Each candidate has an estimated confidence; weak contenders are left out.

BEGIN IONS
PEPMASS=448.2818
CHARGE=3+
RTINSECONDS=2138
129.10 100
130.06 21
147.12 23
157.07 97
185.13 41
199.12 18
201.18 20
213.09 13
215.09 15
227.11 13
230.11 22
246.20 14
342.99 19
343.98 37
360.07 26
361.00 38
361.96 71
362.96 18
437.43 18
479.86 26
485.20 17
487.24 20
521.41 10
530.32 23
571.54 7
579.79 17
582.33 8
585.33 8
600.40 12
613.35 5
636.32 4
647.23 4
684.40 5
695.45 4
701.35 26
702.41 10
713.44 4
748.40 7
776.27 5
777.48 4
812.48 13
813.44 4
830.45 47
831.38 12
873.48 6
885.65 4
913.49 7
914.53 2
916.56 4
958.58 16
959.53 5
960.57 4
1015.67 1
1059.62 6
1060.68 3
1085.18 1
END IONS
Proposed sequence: ALVTKETLLQVK
Estimated probability: 99%
Other possibilities: none
Calculated monoisotopic mass: 1341.8232 Da; Precursor error: +0.3 ppm; Explained intensity: 56%; Bond coverage: 11 of 11; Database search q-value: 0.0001; Precursor neutral mass: 1341.824 Da; Residues whose order the peaks leave open: none
Ions assigned: y1-H2O 129.10, a2 157.07, y7 830.45, b2 185.13, y8²⁺ 479.86, y6 701.35, y9²⁺ 530.32, y1 147.12, y4 487.24, y10²⁺ 579.79, b9²⁺ 485.20, y8 958.58, y2 246.20, y7-H2O 812.48, y5 600.40, y7+i 831.38, y6+i 702.41, y9-H2O²⁺ 521.41, y5-H2O 582.33, y9 1059.62, y8+i 959.53, y6-NH3 684.40, y11²⁺ 636.32, y9+i 1060.68

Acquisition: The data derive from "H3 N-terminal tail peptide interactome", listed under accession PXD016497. Sample source (organism): Xenopus laevis. Recorded for this sample: material: egg extract; extract: biotinylated H3.3 N-terminal tail peptide pull-down, streptavidin beads. enzyme=trypsin. Mass spectrometer Orbitrap Fusion, fragmentation HCD. Fragment masses are of low resolution, good to about 0.5 m/z.